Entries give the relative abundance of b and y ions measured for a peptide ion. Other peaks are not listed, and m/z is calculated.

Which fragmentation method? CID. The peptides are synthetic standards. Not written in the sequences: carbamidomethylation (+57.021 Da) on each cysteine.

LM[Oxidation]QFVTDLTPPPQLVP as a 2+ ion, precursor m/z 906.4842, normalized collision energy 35
-----
389.185,"1" (b3);
456.282,"1" (y4);
536.254,"1" (b4);
553.334,"1" (y5);
635.322,"4" (b5);
650.387,"7" (y6);
736.370,"7" (b6);
747.440,"100" (y7);
848.488,"75" (y8);
851.397,"6" (b7);
961.572,"4" (y9);
964.481,"17" (b8);
1065.529,"95" (b9);
1076.599,"6" (y10);
1162.581,"2" (b10);
1177.646,"2" (y11);
1259.634,"1" (b11);
1276.715,"1" (y12);
1423.783,"1" (y13);
1484.745,"1" (b13);
1597.829,"1" (b14);
1696.898,"1" (b15);
1698.877,"1" (y15)
-----

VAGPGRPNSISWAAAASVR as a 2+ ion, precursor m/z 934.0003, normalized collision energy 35
-----
274.187,"1" (y2);
325.187,"1" (b4);
361.219,"2" (y3);
382.208,"4" (b5);
418.722,"1" (b9++);
432.257,"3" (y4);
475.264,"4" (b10++);
503.294,"9" (y5);
516.285,"1" (y10++);
538.310,"23" (b6);
574.331,"7" (y6);
611.820,"3" (b12++);
616.823,"2" (y12++);
635.362,"4" (b7);
645.368,"8" (y7);
647.339,"6" (b13++);
665.349,"6" (y13++);
682.857,"5" (b14++);
718.376,"6" (b15++);
743.400,"3" (y14++);
749.405,"3" (b8);
797.410,"5" (b17++);
820.437,"16" (y16++);
831.447,"17" (y8);
836.437,"5" (b9);
848.948,"12" (y17++);
884.466,"10" (y18++);
918.479,"26" (y9);
949.521,"6" (b10);
1031.563,"9" (y10);
1036.553,"9" (b11);
1118.595,"12" (y11);
1222.633,"6" (b12);
1232.638,"6" (y12);
1293.670,"13" (b13);
1329.691,"100" (y13);
1364.707,"14" (b14);
1435.744,"9" (b15);
1485.792,"2" (y14);
1506.781,"9" (b16);
1542.814,"1" (y15);
1593.813,"3" (b17);
1639.866,"1" (y16);
1692.882,"20" (b18);
1696.888,"1" (y17)
-----

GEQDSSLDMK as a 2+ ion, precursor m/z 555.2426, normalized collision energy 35
-----
187.071,"18" (b2);
278.153,"36" (y2);
297.152,"2" (y5++);
315.130,"17" (b3);
340.668,"1" (y6++);
393.180,"43" (y3);
398.181,"1" (y7++);
430.157,"19" (b4);
506.264,"20" (y4);
517.189,"18" (b5);
593.296,"35" (y5);
604.221,"8" (b6);
680.328,"47" (y6);
717.305,"16" (b7);
795.355,"100" (y7);
832.332,"30" (b8);
923.414,"63" (y8);
963.372,"16" (b9)
-----

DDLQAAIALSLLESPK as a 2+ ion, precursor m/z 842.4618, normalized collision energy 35
-----
244.166,"2" (y2);
331.198,"18" (y3);
460.240,"14" (y4);
472.204,"2" (b4);
543.241,"9" (b5);
571.345,"1" (y11++);
573.324,"20" (y5);
614.278,"26" (b6);
670.893,"8" (y13++);
686.408,"100" (y6);
727.362,"57" (b7);
727.435,"57" (y14++);
773.440,"86" (y7);
784.948,"10" (y15++);
798.399,"48" (b8);
886.524,"35" (y8);
911.483,"58" (b9);
957.562,"87" (y9);
998.515,"99" (b10);
1070.646,"30" (y10);
1111.599,"19" (b11);
1141.683,"28" (y11);
1212.720,"14" (y12);
1224.683,"22" (b12);
1340.778,"1" (y13);
1353.726,"41" (b13);
1440.758,"17" (b14)
-----

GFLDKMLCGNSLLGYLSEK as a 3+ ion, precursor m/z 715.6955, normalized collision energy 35
-----
205.097,"1" (b2);
276.155,"1" (y2);
281.155,"1" (b5++);
318.181,"2" (b3);
320.171,"1" (y5++);
363.187,"11" (y3);
403.217,"1" (b7++);
405.224,"4" (y7++);
433.208,"2" (b4);
461.766,"5" (y8++);
476.271,"9" (y4);
483.233,"2" (b8++);
505.282,"3" (y9++);
561.303,"6" (b5);
562.303,"4" (y10++);
568.765,"6" (b10++);
590.814,"6" (y11++);
612.281,"20" (b11++);
639.335,"17" (y5);
668.823,"40" (b12++);
670.829,"21" (y12++);
692.344,"8" (b6);
696.356,"100" (y6);
725.365,"9" (b13++);
753.876,"12" (b14++);
792.892,"6" (y14++);
805.428,"15" (b7);
809.440,"65" (y7);
835.407,"13" (b15++);
856.939,"6" (y15++);
891.950,"35" (b16++);
914.453,"12" (y16++);
922.524,"15" (y8);
935.466,"12" (b17++);
965.458,"9" (b8);
970.995,"11" (y17++);
999.987,"8" (b18++);
1009.556,"6" (y9);
1022.480,"3" (b9);
1044.529,"1" (y18++);
1123.599,"1" (y10);
1136.523,"3" (b10);
1180.621,"3" (y11);
1223.555,"2" (b11);
1336.639,"2" (b12);
1340.651,"1" (y12);
1449.723,"1" (b13)
-----

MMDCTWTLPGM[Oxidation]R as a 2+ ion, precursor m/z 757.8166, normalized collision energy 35
-----
263.088,"1" (b2);
322.154,"1" (y2);
378.115,"2" (b3);
379.176,"2" (y3);
438.723,"1" (y7++);
476.229,"100" (y4);
489.247,"1" (y8++);
538.146,"2" (b4);
569.263,"2" (y9++);
589.313,"17" (y5);
626.776,"6" (y10++);
639.194,"3" (b5);
690.360,"24" (y6);
692.296,"2" (y11++);
825.273,"9" (b6);
876.440,"12" (y7);
926.320,"6" (b7);
977.487,"7" (y8);
1039.405,"43" (b8);
1136.457,"2" (b9);
1137.518,"3" (y9);
1193.479,"1" (b10);
1252.545,"5" (y10);
1340.514,"1" (b11);
1383.585,"1" (y11)
-----

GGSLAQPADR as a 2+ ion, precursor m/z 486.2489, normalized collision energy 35
-----
175.119,"3" (y1);
202.082,"2" (b3);
290.146,"2" (y2);
293.651,"1" (y5++);
315.166,"9" (b4);
329.169,"1" (y6++);
361.183,"1" (y3);
386.203,"35" (b5);
429.227,"8" (y8++);
457.738,"1" (y9++);
458.236,"100" (y4);
514.262,"42" (b6);
586.294,"58" (y5);
611.315,"1" (b7);
657.331,"47" (y6);
682.352,"2" (b8);
770.416,"3" (y7);
797.379,"3" (b9);
857.448,"1" (y8)
-----

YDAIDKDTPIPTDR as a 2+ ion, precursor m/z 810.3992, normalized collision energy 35
-----
279.098,"14" (b2);
290.146,"1" (y2);
350.135,"22" (b3);
391.194,"2" (y3);
400.219,"1" (y7++);
411.187,"1" (b7++);
461.711,"1" (b8++);
463.219,"6" (b4);
488.246,"75" (y4);
510.238,"1" (b9++);
521.780,"9" (y9++);
578.246,"16" (b5);
579.293,"14" (y10++);
601.330,"4" (y5);
615.306,"1" (b11++);
635.836,"7" (y11++);
671.354,"100" (y12++);
698.383,"62" (y6);
706.341,"7" (b6);
723.343,"1" (b13++);
728.868,"7" (y13++);
799.431,"73" (y7);
821.368,"28" (b7);
914.458,"60" (y8);
922.415,"20" (b8);
1019.468,"3" (b9);
1042.553,"37" (y9);
1132.552,"31" (b10);
1157.580,"44" (y10);
1229.605,"1" (b11);
1270.664,"4" (y11);
1330.652,"1" (b12);
1445.679,"18" (b13);
1456.728,"1" (y13)
-----

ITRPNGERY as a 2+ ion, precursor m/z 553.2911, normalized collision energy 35
-----
182.081,"6" (y1);
215.139,"7" (b2);
320.182,"1" (b6++);
338.182,"41" (y2);
368.175,"4" (y6++);
371.240,"44" (b3);
384.704,"3" (b7++);
446.225,"10" (y7++);
462.754,"66" (b8++);
467.225,"3" (y3);
468.293,"2" (b4);
496.749,"9" (y8++);
524.246,"17" (y4);
582.336,"8" (b5);
638.289,"5" (y5);
639.357,"7" (b6);
735.342,"100" (y6);
768.400,"66" (b7);
891.443,"1" (y7);
924.501,"1" (b8)
-----

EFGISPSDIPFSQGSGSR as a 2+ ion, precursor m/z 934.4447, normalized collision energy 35
-----
277.118,"1" (b2);
319.172,"1" (y3);
334.140,"2" (b3);
406.204,"1" (y4);
447.224,"3" (b4);
461.723,"1" (y9++);
463.226,"6" (y5);
518.265,"1" (y10++);
534.256,"6" (b5);
591.284,"3" (y6);
619.294,"1" (y12++);
631.309,"1" (b6);
667.820,"14" (y13++);
678.317,"10" (y7);
711.336,"13" (y14++);
718.341,"1" (b7);
767.878,"2" (y15++);
796.389,"8" (y16++);
825.385,"2" (y8);
833.368,"8" (b8);
869.923,"1" (y17++);
922.438,"100" (y9);
946.452,"12" (b9);
1035.522,"14" (y10);
1043.504,"1" (b10);
1150.549,"4" (y11);
1190.573,"4" (b11);
1237.581,"3" (y12);
1277.605,"1" (b12);
1334.634,"49" (y13);
1405.663,"3" (b13);
1421.666,"31" (y14);
1462.685,"1" (b14);
1534.750,"1" (y15);
1549.717,"1" (b15);
1591.771,"1" (y16);
1606.738,"1" (b16);
1693.770,"1" (b17);
1738.839,"1" (y17)
-----

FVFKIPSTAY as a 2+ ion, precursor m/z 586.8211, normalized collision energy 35
-----
182.081,"8" (y1);
247.144,"28" (b2);
253.118,"5" (y2);
318.199,"1" (b5++);
354.166,"1" (y3);
366.726,"1" (b6++);
390.219,"1" (y7++);
394.213,"5" (b3);
410.242,"1" (b7++);
441.198,"2" (y4);
460.766,"3" (b8++);
463.753,"3" (y8++);
496.284,"33" (b9++);
513.287,"1" (y9++);
522.307,"12" (b4);
538.251,"46" (y5);
635.392,"56" (b5);
651.335,"11" (y6);
732.444,"4" (b6);
779.430,"12" (y7);
819.476,"3" (b7);
920.524,"11" (b8);
926.498,"100" (y8);
991.561,"37" (b9);
1025.567,"1" (y9)
-----

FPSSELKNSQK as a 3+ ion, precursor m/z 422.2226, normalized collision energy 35
-----
147.113,"1" (y1);
238.627,"1" (y4++);
245.128,"4" (b2);
275.171,"1" (y2);
302.674,"1" (y5++);
332.160,"1" (b3);
359.216,"23" (y6++);
362.203,"1" (y3);
452.232,"1" (b8++);
467.254,"2" (y8++);
476.246,"3" (y4);
495.748,"1" (b9++);
510.770,"52" (y9++);
548.235,"7" (b5);
559.296,"100" (y10++);
559.777,"100" (b10++);
604.341,"1" (y5);
661.319,"1" (b6);
717.425,"1" (y6);
789.414,"1" (b7);
846.468,"1" (y7);
903.457,"1" (b8);
933.500,"1" (y8);
990.489,"1" (b9)
-----

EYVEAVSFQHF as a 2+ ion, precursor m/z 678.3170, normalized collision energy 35
-----
293.113,"7" (b2);
303.145,"6" (y2);
333.156,"1" (y5++);
392.182,"5" (b3);
418.208,"1" (y7++);
431.204,"4" (y3);
482.730,"1" (y8++);
521.224,"4" (b4);
532.264,"5" (y9++);
578.272,"27" (y4);
592.261,"13" (b5);
595.777,"10" (b10++);
613.796,"1" (y10++);
665.304,"100" (y5);
691.330,"15" (b6);
764.373,"30" (y6);
778.362,"8" (b7);
835.410,"24" (y7);
925.430,"2" (b8);
964.452,"20" (y8);
1053.489,"2" (b9);
1063.521,"10" (y9);
1190.548,"1" (b10);
1226.584,"1" (y10)
-----

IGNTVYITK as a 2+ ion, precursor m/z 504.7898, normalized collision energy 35
-----
147.113,"4" (y1);
171.113,"21" (b2);
248.160,"24" (y2);
285.156,"19" (b3);
312.192,"1" (y5++);
361.245,"17" (y3);
362.716,"1" (y6++);
386.203,"23" (b4);
419.737,"19" (y7++);
448.248,"55" (y8++);
485.272,"25" (b5);
524.308,"93" (y4);
623.376,"65" (y5);
648.335,"7" (b6);
724.424,"62" (y6);
761.419,"11" (b7);
838.467,"100" (y7);
862.467,"14" (b8);
895.488,"92" (y8)
-----